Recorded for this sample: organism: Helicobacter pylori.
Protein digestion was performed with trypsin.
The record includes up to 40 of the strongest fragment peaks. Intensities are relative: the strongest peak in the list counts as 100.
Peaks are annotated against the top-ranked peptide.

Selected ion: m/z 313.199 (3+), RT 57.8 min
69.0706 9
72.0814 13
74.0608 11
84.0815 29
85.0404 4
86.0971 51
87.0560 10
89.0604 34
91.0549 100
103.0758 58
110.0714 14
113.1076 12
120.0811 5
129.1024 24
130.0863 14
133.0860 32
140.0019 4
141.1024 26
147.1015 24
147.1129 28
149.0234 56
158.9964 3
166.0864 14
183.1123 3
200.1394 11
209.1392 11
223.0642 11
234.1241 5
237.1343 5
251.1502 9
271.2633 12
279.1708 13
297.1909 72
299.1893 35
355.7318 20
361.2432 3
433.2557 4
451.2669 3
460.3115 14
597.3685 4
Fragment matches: [(86.0971, "imm(L/I)"), (299.1893, "y5++"), (84.0815, "imm(K-NH3)"), (147.1129, "y1"), (129.1024, "y1-H2O"), (355.7318, "y6++"), (130.0863, "y1-NH3"), (460.3115, "y4"), (110.0714, "imm(H)"), (72.0814, "imm(V)"), (200.1394, "a2"), (74.0608, "y1++"), (87.0560, "a1"), (597.3685, "y5"), (361.2432, "y3"), (451.2669, "internal IHVT")]
ID: NLIHVTIK (prob. 0.99)
Molecular formula: C43H76N12O11
Explained intensity: 35%
Stretches of unproven order: N1-L2, T6-I7